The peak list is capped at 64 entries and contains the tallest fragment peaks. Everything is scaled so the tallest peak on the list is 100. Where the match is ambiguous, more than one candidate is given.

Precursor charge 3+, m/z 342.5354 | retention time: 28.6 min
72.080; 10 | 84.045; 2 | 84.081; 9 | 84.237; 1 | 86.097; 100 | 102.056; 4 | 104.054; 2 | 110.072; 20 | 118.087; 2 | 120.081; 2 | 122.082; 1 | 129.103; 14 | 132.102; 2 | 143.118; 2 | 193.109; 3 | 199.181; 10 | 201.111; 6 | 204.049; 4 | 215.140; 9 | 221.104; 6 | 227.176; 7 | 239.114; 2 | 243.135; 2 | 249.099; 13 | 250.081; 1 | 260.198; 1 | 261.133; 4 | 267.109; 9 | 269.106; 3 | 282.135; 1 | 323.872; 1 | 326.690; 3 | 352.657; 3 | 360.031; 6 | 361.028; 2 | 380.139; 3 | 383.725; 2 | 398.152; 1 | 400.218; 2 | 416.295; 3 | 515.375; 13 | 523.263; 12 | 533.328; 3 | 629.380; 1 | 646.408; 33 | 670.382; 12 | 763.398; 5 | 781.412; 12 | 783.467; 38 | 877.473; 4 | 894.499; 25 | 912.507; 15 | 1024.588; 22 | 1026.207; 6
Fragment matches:
132.102 y(1) +I
260.198 y(2) +K
416.295 y(3) +R
515.375 y(4) +V
646.408 y(5) +M
783.467 y(6) +H
912.507 y(7) +E
243.135 b(2) +LE
894.499 b(7)
629.380 y(5)-17
383.725 y(6)-17(2+)
877.473 b(7)-17
215.140 a(2)
239.114 int EH-28
249.099 int EH-18
267.109 int EH
269.106 int HM
380.139 int EHM-18
398.152 int EHM
72.080 V immonium
84.045 E-18 immonium
84.081 K-17 immonium
86.097 L/I immonium
102.056 E immonium
104.054 M immonium
110.072 H immonium
Proposed peptides:
1) LEHMVRKI - 99%
Mods: none | Intensity explained: 68% | Bonds covered: 7 of 7 | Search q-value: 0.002 | Protein's organism: Homo sapiens | Neutral mass: 1024.584 Da

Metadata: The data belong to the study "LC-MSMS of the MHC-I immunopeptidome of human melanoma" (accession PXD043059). Taxon: Homo sapiens. Sample conditions: extract: MHC class I immunoprecipitated peptides. These are peptides measured without any protease digest. The measurements were made on orbitrap.